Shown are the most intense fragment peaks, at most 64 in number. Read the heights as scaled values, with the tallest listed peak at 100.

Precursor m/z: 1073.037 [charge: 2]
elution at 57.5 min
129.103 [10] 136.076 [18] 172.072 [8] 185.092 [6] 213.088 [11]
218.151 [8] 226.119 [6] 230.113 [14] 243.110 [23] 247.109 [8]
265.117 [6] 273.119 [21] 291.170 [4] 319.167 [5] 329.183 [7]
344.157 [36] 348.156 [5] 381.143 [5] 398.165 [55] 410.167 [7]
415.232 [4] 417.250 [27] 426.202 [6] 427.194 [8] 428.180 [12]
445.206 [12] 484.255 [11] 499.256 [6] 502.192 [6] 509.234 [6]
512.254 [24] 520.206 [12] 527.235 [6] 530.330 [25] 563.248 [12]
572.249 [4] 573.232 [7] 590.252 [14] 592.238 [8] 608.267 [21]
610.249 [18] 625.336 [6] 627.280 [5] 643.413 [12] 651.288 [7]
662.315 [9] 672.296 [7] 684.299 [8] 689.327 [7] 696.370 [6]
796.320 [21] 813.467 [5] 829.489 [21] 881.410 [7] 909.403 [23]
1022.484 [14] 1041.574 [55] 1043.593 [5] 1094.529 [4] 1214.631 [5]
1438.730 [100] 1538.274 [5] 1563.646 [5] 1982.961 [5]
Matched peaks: y2 218.151, y4 417.250, y5 530.330, y6 643.413, y7 829.489, y9 1041.574, y13 1438.730, b2 265.117, b6 608.267, y1-H2O 129.103, y3-NH3 329.183, b2-H2O 247.109, b3-H2O 348.156, b5-NH3 520.206, b6-H2O 590.252, b7-H2O 689.327, int. GN 172.072, int. DP-CO 185.092, int. DP 213.088, int. PQ 226.119, int. GNA 243.110, int. TGN 273.119, int. TGNA 344.157, int. PQGD 398.165, int. PQGDPD 610.249, int. PDWII 625.336, int. PDWIIA 696.370, imm(Y) 136.076
What it could be:
1. YTTGNAVPQGDPDWIIAQAK (90%)
Calculated monoisotopic mass: 2144.0538 Da; Intensity explained: 65%; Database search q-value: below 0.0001; Measured neutral mass: 2144.059 Da; Order not shown by the fragments: Y1-T2, T3-A6, P8-D11, P12-D13, A17-Q18, A19-K20

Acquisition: Experimental condition: material: cell pellet. Enzymatic digestion was performed using trypsin. Tandem mass spectra were obtained on Q Exactive.